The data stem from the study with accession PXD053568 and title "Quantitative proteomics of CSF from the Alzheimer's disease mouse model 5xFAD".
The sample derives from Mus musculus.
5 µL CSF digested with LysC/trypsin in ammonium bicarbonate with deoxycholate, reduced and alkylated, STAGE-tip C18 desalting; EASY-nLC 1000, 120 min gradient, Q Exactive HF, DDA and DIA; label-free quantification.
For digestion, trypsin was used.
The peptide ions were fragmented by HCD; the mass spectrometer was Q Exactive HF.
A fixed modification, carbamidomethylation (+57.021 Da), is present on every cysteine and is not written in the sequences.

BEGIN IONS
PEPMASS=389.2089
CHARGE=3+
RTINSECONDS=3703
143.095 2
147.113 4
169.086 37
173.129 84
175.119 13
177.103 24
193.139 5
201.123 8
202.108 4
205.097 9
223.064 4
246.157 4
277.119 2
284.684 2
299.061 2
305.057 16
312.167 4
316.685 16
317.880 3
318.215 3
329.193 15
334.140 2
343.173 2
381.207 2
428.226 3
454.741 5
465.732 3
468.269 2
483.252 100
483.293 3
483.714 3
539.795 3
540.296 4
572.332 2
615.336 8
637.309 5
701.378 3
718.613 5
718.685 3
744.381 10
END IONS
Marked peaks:
y8(2+) 483.25
a2 173.13
GF-CO internal 177.10
y5(2+) 316.69
y3 329.19
y1 175.12
y6-NH3 744.38
GF internal 205.10
b2 201.12
y5-NH3 615.34
y7(2+) 454.74
y9(2+) isotope 540.30
y3-NH3 312.17
y9(2+) 539.80
y4-NH3 468.27
GFE internal 334.14
FE internal 277.12
y6(2+) 381.21
Best match: SLGFEFRPGR [0.99]
Calculated mass: 1164.6040 Da
Precursor error: +0.8 ppm
Intensity explained: 72%
Bond coverage: 7 of 9
Protein match: Ephrin-A5 (Efna5, O08543)
Protein's organism: Mus musculus
Specificity: one end was not made by the enzyme
Residues the ladder does not order: F6-R7, P8-G9